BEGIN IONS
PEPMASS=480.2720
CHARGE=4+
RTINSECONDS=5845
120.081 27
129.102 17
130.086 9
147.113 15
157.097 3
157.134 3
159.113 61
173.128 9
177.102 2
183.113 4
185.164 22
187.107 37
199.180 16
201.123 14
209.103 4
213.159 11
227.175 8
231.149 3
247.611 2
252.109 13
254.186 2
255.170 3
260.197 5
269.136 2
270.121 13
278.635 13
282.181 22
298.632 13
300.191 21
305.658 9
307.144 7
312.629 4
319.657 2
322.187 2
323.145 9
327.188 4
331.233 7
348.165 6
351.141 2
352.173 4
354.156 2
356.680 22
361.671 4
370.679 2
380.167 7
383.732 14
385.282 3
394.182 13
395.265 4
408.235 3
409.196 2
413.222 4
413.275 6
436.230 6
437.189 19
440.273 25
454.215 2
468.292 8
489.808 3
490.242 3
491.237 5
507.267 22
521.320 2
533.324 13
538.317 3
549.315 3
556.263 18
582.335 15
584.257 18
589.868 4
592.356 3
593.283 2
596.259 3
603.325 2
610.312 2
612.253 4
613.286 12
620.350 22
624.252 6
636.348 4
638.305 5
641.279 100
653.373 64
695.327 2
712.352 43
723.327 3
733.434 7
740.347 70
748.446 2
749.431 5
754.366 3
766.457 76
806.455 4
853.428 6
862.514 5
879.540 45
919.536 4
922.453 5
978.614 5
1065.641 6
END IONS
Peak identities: 147.113 is y1 +K; 260.197 is y2 +I; 331.233 is y3 +A; 468.292 is y4 +H; 582.335 is y5 +N; 653.373 is y6 +A; 327.188 is y6++; 766.457 is y7 +L; 383.732 is y7++; 879.540 is y8 +I; 440.273 is y8++; 978.614 is y9 +V; 489.808 is y9++; 1065.641 is y10 +S; 533.324 is y10++; 589.868 is y11++ +L; 252.109 is b2 +(+57.02)-GH; 380.167 is b3 +Q; 437.189 is b4 +G; 584.257 is b5 +F; 641.279 is b6 +G; 740.347 is b7 +V; 370.679 is b7++; 853.428 is b8 +L; 129.102 is y1-H2O; 130.086 is y1-NH3; 636.348 is y6-NH3; 749.431 is y7-NH3; 862.514 is y8-NH3; 624.252 is b6-NH3; 312.629 is b6-NH3++; 723.327 is b7-NH3; 361.671 is b7-H2O++; 922.453 is b9-H2O; 352.173 is a3; 409.196 is a4; 556.263 is a5; 613.286 is a6; 712.352 is a7; 157.097 is int GV; 159.113 is int SV-CO; 173.128 is int LS-CO; 183.113 is int LS-H2O; 185.164 is int VL-CO; 187.107 is int SV; 199.180 is int IL-CO; 201.123 is int LS; 209.103 is int HA; 213.159 is int VL; 227.175 is int IL; 282.181 is int VLS-H2O; 300.191 is int VLS; 322.187 is int HAI; 323.145 is int HQG; 394.182 is int ANHA; 413.275 is int LSVI; 436.230 is int LANH; 120.081 is Imm-F
Top candidate: (+57.02)-GHQGFGVLSVILANHAIK
Estimated probability: 0.60
Close rivals: GH(+57.02)QGFGVLSVILANHAIK 0.15; other 0.25
Observed mass: 1917.059 Da

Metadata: Digestion protease: trypsin. MS/MS on Orbitrap Exploris 480, fragmentation by HCD.